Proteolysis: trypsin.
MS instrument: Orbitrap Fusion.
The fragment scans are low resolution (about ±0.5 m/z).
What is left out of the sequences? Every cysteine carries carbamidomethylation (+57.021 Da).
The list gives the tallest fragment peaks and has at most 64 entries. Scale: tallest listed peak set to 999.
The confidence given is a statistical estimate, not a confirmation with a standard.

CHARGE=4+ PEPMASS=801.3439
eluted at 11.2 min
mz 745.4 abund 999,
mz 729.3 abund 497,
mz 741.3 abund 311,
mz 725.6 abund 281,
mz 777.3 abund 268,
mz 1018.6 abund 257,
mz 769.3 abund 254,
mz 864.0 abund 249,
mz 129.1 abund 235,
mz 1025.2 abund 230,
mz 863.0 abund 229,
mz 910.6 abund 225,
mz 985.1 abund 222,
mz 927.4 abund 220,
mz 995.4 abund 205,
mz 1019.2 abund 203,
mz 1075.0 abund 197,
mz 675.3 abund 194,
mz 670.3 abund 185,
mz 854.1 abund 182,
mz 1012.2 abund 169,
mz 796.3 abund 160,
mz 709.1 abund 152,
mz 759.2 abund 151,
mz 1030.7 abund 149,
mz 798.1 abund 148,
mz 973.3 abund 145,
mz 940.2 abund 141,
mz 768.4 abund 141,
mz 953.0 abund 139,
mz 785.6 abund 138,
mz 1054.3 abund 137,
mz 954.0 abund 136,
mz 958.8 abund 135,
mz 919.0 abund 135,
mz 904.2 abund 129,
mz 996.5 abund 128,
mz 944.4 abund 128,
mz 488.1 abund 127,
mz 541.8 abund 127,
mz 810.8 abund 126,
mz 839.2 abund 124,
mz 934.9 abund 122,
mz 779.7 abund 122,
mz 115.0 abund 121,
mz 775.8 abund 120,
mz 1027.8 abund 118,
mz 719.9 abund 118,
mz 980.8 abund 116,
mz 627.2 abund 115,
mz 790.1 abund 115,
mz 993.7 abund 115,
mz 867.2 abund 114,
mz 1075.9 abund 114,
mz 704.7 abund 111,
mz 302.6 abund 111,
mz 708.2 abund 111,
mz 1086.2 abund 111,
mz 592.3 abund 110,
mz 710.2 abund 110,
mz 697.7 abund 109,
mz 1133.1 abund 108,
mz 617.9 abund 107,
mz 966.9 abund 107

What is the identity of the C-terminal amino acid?
K, lysine.

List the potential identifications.
LSQCKEEDDEDEGDRTQLGGGSSSTGESTK (very strong)

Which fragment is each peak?
796.3 → y8
940.2 → y10
1054.3 → y12
927.4 → y19++
985.1 → y20++
1030.7 → y29+++
617.9 → b10++
675.3 → b11++
904.2 → b15++
1018.6 → b17++
1075.0 → b18++
129.1 → y1-H2O
729.3 → b6-NH3
863.0 → y18++ or y25+++

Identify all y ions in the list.
y8, y10, y12, y19, y20 and y29.

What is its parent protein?
LD22662p (SNF4Agamma, Q9VDD2, Drosophila melanogaster), residues 198 to 227.

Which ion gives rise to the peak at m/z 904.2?
m/z 904.2 is b15++: the first 15 residues (LSQCKEEDDEDEGDR), charge 2+.